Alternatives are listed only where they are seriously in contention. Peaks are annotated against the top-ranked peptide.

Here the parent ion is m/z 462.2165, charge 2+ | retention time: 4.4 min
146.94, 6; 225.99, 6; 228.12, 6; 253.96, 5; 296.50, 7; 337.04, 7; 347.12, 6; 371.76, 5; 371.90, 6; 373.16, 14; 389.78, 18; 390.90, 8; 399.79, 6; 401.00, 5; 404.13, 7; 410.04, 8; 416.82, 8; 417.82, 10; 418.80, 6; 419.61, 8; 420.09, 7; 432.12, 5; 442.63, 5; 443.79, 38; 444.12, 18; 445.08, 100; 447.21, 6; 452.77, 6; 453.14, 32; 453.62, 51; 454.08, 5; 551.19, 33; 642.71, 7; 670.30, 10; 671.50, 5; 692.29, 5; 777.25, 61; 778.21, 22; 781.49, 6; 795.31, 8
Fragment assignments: no assignments
Peptide: no peptide assigned
Measured neutral mass: 922.418 Da

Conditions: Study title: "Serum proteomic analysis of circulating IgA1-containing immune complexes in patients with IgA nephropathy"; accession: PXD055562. Source species: Homo sapiens. For digestion, trypsin was used. Fragment spectra were generated by CID and measured on LTQ Orbitrap Velos. MS2 resolution: low (0.5 m/z tolerance).